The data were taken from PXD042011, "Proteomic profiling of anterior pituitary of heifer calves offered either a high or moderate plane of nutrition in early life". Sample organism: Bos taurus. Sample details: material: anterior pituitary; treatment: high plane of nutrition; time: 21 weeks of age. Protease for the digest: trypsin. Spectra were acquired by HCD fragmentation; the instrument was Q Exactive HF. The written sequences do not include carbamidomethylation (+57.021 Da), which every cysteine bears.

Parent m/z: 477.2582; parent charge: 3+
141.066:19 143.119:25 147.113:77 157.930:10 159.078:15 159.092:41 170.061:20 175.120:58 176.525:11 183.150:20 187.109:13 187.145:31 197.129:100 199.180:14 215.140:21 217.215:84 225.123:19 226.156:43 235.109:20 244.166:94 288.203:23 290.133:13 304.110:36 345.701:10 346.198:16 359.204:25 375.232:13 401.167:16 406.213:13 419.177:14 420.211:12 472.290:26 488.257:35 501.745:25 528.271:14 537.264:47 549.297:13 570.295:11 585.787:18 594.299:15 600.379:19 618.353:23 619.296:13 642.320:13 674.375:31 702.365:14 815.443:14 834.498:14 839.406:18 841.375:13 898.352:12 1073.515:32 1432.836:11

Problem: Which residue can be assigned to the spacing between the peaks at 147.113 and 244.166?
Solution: The peaks are 97.053 apart, matching proline (P) with residue mass 97.053.

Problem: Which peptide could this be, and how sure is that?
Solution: HGDRYPLYAIPK
How sure: 0.99

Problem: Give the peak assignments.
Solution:
m/z 244.166: y2
m/z 147.113: y1
m/z 537.264: b9^2
m/z 226.156: y2-H2O
m/z 1073.515: b9
m/z 501.745: b8^2
m/z 618.353: y10^2
m/z 839.406: b7
m/z 642.320: b11^2
m/z 420.211: b7^2